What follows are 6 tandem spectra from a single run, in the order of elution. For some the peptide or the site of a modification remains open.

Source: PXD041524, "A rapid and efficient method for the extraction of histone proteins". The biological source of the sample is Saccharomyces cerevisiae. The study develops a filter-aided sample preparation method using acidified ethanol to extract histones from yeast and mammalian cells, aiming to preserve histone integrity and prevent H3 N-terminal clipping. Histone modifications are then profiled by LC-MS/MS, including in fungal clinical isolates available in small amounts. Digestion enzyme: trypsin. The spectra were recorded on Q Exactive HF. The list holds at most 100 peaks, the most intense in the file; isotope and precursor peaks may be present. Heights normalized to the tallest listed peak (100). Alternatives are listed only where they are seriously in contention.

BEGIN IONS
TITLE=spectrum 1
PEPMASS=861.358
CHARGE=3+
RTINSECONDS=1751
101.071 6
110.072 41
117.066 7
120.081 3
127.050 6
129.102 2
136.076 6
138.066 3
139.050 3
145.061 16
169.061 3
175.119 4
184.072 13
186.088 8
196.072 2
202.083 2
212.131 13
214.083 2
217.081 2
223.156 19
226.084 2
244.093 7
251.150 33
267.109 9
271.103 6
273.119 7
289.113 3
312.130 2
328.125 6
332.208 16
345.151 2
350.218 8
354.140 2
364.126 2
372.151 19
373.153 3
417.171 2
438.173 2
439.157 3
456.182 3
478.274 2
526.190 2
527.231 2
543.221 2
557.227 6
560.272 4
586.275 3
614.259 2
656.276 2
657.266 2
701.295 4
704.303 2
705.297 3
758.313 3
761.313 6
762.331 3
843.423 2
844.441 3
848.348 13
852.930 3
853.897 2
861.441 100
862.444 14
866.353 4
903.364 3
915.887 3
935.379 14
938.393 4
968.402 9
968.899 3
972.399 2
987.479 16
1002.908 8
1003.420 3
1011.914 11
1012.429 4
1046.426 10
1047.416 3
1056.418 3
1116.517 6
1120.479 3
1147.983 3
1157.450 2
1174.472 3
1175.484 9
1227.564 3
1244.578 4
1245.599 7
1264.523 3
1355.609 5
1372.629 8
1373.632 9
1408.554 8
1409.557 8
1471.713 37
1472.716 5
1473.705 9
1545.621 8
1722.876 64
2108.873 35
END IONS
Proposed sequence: SGSGQSSGFGQHGSGSGQSSGFGQHESG (prob. 90%)
Calculated monoisotopic mass: 2581.0450 Da; Backbone bonds with an ion: 9 of 27; Protein: Filaggrin-2 (FLG2, Q5D862)
Peak assignments: 110.072 = immonium H; 372.151 = y7-H2O++; 145.061 = b2; 1408.554 = y15; 1409.557 = y15 isotope; 117.066 = a2; 761.313 = y7; 557.227 = y5; 271.103 = b4-H2O; 101.071 = immonium Q; 127.050 = b2-H2O; 1264.523 = y13; 289.113 = b4; 1120.479 = y11; 120.081 = immonium F; 1174.472 = b13; 1157.450 = b13-NH3; 417.171 = b5; 614.259 = y6; 214.083 = b3-H2O

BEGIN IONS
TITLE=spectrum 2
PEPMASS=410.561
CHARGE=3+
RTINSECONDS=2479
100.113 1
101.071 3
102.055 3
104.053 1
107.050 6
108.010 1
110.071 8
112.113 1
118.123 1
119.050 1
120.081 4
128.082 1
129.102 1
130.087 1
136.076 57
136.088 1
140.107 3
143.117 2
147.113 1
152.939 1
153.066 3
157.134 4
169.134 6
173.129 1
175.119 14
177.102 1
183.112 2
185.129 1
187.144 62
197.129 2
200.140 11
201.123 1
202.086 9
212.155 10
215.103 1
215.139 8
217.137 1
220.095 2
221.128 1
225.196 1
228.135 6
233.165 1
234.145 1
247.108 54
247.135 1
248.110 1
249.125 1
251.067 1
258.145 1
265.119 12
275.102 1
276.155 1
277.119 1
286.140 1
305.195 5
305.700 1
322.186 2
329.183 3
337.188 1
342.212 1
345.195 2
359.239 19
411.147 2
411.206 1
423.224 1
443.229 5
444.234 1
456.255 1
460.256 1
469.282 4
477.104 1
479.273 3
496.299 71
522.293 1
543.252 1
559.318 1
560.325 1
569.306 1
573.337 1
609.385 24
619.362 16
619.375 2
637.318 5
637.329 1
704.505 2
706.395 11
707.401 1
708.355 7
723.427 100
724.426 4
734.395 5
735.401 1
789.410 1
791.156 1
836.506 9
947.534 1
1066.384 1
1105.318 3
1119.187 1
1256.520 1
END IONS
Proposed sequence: EYTINLHK(+56.03)R (prob. 90%)
Calculated monoisotopic mass: 1228.6564 Da; Backbone bonds with an ion: 7 of 8
Peak assignments: 723.427 = y5; 496.299 = y3; 187.144 = internal TI-CO; 136.076 = immonium Y; 609.385 = y4; 359.239 = y2; 175.119 = y1; 265.119 = a2; 200.140 = internal IN-CO; 706.395 = y5-NH3; 836.506 = y6; 215.139 = internal TI; 110.071 = immonium H; 228.135 = internal IN; 305.195 = y4++; 469.282 = y7++; 724.426 = y5 isotope; 102.055 = a1; 479.273 = y3-NH3; 329.183 = internal TIN; 197.129 = internal TI-H2O; 322.186 = internal HK(+56.03); 707.401 = y5-NH3 isotope; 275.102 = b2-H2O; 342.212 = y2-NH3; 305.700 = y4++ isotope

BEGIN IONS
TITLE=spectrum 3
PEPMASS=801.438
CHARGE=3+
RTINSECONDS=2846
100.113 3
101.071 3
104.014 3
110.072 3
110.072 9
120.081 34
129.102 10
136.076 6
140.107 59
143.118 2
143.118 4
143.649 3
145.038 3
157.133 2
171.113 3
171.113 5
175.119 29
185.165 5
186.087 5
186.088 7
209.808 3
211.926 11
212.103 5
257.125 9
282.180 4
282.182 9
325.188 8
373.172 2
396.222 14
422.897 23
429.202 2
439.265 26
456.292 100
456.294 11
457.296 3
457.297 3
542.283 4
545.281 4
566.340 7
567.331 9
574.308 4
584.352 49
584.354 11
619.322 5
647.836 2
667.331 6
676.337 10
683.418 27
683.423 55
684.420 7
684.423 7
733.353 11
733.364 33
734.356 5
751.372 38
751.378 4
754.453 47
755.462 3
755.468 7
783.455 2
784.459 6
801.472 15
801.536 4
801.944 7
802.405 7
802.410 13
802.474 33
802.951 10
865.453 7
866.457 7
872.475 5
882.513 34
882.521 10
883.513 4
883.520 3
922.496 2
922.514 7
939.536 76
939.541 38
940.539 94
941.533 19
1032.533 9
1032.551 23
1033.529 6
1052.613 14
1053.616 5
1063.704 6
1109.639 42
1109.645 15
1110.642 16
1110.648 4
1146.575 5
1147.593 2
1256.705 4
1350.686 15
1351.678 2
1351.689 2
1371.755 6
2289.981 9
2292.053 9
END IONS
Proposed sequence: NPLTHSTPK(+56.03)NFGIGQAVQPK(+56.03)R (prob. 90%)
Calculated monoisotopic mass: 2401.2866 Da; Backbone bonds with an ion: 14 of 20
Peak assignments: 456.292 = y3; 939.536 = y8; 584.352 = y4; 754.453 = y6; 751.372 = b7; 120.081 = immonium F; 882.513 = y7; 733.364 = b7-H2O; 175.119 = y1; 683.418 = y5; 439.265 = y3-NH3; 1032.551 = b9; 1110.642 = y10 isotope; 1109.645 = y10; 1350.686 = b12; 396.222 = internal PK(+56.03)N; 1052.613 = y9; 257.125 = internal GQA; 567.331 = y4-NH3; 325.188 = b3; 684.423 = y5 isotope; 922.514 = y8-NH3; 684.420 = y5 isotope; 566.340 = y4-H2O; 667.331 = b12-NH3++; 1146.575 = b10; 186.087 = internal GQ; 1053.616 = y9 isotope; 212.103 = b2; 1110.648 = y10 isotope; 545.281 = b5-H2O; 883.513 = y7 isotope; 282.180 = internal PK(+56.03); 1256.705 = y11; 755.462 = y6 isotope; 110.072 = immonium H; 883.520 = y7 isotope; 171.113 = internal GI; 457.297 = y3 isotope; 101.071 = immonium Q; 457.296 = y3 isotope; 1351.689 = b12 isotope; 1351.678 = b12 isotope; 143.118 = internal GI-CO

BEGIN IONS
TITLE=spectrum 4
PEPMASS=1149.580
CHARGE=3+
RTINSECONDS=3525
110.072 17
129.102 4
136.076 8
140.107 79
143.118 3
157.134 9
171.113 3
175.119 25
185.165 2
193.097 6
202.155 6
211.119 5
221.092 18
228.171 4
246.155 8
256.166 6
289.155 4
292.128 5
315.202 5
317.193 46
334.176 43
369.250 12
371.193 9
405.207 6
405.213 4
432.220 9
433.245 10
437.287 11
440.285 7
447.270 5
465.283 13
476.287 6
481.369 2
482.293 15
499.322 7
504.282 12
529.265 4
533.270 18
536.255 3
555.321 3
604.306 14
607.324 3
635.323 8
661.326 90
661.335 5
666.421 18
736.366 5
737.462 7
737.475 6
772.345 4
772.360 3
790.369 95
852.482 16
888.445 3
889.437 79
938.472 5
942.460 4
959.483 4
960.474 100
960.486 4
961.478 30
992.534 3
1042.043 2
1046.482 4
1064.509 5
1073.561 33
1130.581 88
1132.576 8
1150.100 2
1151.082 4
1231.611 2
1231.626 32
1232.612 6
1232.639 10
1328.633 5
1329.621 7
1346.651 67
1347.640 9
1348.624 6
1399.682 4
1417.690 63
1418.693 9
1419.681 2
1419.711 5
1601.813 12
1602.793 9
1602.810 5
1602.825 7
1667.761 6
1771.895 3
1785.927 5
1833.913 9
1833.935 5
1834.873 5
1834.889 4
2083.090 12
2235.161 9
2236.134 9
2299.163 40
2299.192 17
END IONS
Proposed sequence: GYLVAMTGDGVNDAPSLK(+56.03)K(+56.03)ADTGIAVEGATDAAR (prob. 90%)
Calculated monoisotopic mass: 3445.7035 Da; Backbone bonds with an ion: 25 of 33
Peak assignments: 960.474 = y10; 790.369 = y8; 661.326 = y7; 1130.581 = y12; 889.437 = y9; 1346.651 = y14; 1417.690 = y15; 317.193 = y3; 334.176 = b3; 1073.561 = y11; 1231.626 = y13; 961.478 = y10 isotope; 175.119 = y1; 221.092 = b2; 533.270 = y5; 666.421 = internal PSLK(+56.03)K(+56.03); 604.306 = y6; 1601.813 = y16; 369.250 = internal K(+56.03)K(+56.03); 504.282 = b5; 2083.090 = y20; 433.245 = b4; 1232.639 = y13 isotope; 371.193 = internal K(+56.03)AD; 432.220 = y4; 1418.693 = y15 isotope; 136.076 = immonium Y; 635.323 = b6; 246.155 = y2; 440.285 = internal K(+56.03)K(+56.03)A; 1329.621 = y14-NH3; 1602.825 = y16 isotope; 193.097 = a2; 476.287 = a5; 256.166 = internal K(+56.03)A; 1064.509 = b11; 1328.633 = y14-H2O; 1785.927 = y17; 1602.810 = y16 isotope; 736.366 = b7; 1399.682 = y15-H2O; 942.460 = y10-H2O; 228.171 = internal K(+56.03)A-CO; 772.360 = y8-H2O; 143.118 = internal VA-CO; 607.324 = a6; 171.113 = internal VA

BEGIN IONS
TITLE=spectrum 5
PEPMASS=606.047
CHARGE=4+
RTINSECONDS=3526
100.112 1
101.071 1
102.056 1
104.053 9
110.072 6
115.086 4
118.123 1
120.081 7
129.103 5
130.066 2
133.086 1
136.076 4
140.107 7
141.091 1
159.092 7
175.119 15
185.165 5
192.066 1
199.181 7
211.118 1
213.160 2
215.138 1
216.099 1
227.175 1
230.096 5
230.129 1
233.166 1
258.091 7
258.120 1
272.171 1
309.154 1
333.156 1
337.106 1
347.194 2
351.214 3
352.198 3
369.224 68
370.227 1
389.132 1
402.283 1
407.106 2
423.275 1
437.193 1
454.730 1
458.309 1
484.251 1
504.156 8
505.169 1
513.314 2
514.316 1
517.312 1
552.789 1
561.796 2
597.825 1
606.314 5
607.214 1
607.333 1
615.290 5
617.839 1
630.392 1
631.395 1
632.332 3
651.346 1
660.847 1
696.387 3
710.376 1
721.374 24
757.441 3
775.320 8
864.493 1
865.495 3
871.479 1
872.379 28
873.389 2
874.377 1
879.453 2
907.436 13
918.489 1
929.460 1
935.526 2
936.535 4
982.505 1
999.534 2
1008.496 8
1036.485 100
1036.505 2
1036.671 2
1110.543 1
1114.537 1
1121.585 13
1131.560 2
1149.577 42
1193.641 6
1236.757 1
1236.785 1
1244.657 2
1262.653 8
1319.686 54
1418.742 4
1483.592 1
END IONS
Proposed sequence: K(+56.03)RGEGHWEILGVMPC(+57.02)MDPPR (prob. 30%); (+56.03)-KRGEGHWEILGVMPC(+57.02)MDPPR (prob. 10%)
Peak assignments, assuming the first: 369.224 = y3; 1319.686 = b11; 1149.577 = b9; 872.379 = y7; 721.374 = b6; 175.119 = y1; 1121.585 = a9; 104.053 = immonium M; 1008.496 = a8; 1262.653 = b10; 775.320 = y6; 504.156 = internal PC(+57.02)MD; 199.181 = internal IL-CO; 258.091 = internal PC(+57.02); 159.092 = immonium W; 110.072 = immonium H; 230.096 = internal PC(+57.02)-CO; 615.290 = y5; 1418.742 = b12; 352.198 = y3-NH3; 351.214 = y3-H2O; 1244.657 = b10-H2O; 1036.505 = b8; 407.106 = internal C(+57.02)MD; 1131.560 = b9-H2O; 873.389 = y7 isotope; 227.175 = internal IL; 102.056 = immonium E; 272.171 = y2; 389.132 = internal MPC(+57.02); 370.227 = y3 isotope; 484.251 = y4; 651.346 = b11-H2O++

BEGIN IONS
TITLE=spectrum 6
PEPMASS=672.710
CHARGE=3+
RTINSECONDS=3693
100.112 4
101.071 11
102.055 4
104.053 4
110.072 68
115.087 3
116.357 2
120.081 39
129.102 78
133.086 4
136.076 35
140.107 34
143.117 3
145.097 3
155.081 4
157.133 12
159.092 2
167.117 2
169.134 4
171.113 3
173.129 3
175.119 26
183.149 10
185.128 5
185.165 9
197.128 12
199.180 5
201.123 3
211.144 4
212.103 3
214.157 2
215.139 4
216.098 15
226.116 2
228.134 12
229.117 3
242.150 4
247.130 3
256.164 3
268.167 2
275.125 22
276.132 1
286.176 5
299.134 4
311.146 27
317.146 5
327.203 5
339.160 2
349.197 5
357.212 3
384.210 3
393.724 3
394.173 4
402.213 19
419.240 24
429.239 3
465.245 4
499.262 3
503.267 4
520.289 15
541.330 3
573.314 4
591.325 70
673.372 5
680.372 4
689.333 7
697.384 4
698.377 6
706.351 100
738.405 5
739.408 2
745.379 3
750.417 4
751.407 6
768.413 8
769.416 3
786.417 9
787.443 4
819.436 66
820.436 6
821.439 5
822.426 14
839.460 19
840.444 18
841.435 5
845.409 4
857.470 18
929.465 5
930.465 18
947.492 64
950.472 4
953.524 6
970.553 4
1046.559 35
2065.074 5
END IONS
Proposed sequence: TNTLTK(+56.03)AAIVQIDATPFR (prob. 90%)
Calculated monoisotopic mass: 2015.1051 Da; Backbone bonds with an ion: 12 of 17; Protein: Small ribosomal subunit protein eS8A (RPS8A, P0CX39)
Peak assignments: 706.351 = y6; 591.325 = y5; 819.436 = y7; 947.492 = y8; 120.081 = immonium F; 1046.559 = y9; 175.119 = y1; 419.240 = y3; 402.213 = y3-NH3; 839.460 = b8-H2O; 840.444 = b8-NH3; 930.465 = y8-NH3; 857.470 = b8; 216.098 = b2; 520.289 = y4; 197.128 = internal TL-H2O; 228.134 = internal VQ; 157.133 = internal AI-CO; 101.071 = immonium Q; 689.333 = y6-NH3; 820.436 = y7 isotope; 953.524 = b9-NH3; 698.377 = b6-NH3; 317.146 = b3; 821.439 = y7 2nd isotope; 286.176 = internal TK(+56.03); 349.197 = b6-H2O++; 185.128 = internal AI; 327.203 = internal K(+56.03)AA; 970.553 = b9; 697.384 = b6-H2O; 215.139 = internal TL; 242.150 = internal QI; 299.134 = b3-H2O; 573.314 = y5-H2O; 465.245 = y8-H2O++; 503.267 = y4-NH3; 393.724 = b7++; 429.239 = b8++; 357.212 = internal TK(+56.03)A; 229.117 = internal ID; 201.123 = internal ID-CO; 256.164 = internal K(+56.03)A; 268.167 = internal TK(+56.03)-H2O; 214.157 = internal QI-CO